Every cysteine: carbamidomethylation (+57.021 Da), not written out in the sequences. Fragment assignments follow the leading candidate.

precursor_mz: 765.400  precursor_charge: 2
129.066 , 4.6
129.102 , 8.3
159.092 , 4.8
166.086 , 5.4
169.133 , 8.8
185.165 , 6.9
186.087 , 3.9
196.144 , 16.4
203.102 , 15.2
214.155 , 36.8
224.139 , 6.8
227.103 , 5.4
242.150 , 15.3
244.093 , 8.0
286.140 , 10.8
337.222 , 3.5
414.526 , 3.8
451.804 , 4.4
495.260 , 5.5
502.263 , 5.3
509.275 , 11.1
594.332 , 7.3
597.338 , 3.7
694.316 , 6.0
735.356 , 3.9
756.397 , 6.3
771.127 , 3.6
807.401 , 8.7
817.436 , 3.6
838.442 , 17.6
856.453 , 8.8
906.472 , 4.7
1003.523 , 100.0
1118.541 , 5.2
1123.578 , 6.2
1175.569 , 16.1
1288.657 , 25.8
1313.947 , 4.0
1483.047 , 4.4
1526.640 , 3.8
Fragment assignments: y1 +F (166.086); y5 (694.316); y6 +L (807.401); y7 +V (906.472); y8 +P (1003.523); y8(2+) (502.263); y9 +D (1118.541); y10 +G (1175.569); y11 +I (1288.657); b2 +QI (242.150); b2-18 (224.139); b3-18 (337.222); b5-18 (509.275); a2 (214.155); p-18(2+) (756.397); int(QD) (244.093); int(IGD) (286.140)
Proposed peptides: {"QIIGDPVLREQDF": "firm"}
Modifications: none
Monoisotopic mass: 1528.7886 Da
Share of listed intensity explained: 64%
Bond coverage: 8 of 12
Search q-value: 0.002
Specificity: one end was not made by the enzyme
Order not shown by the fragments: Q1-I2, R9-D12

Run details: Organism: Caenorhabditis elegans. Conditions of this sample: strain: syp-4::ha(ie29); gfp::cosa-1(meIs8); genotype: HA-tagged SYP-4, GFP-tagged COSA-1; material: meiotic nuclei from germline; time: young adult (48 hours after L1); medium: peptone-enriched nematode growth medium with E. coli OP50; treatment: bait: anti-HA antibody (SYP-4::HA); extract: anti-HA immunoprecipitation, in-gel digestion. Proteins were digested with chymotrypsin.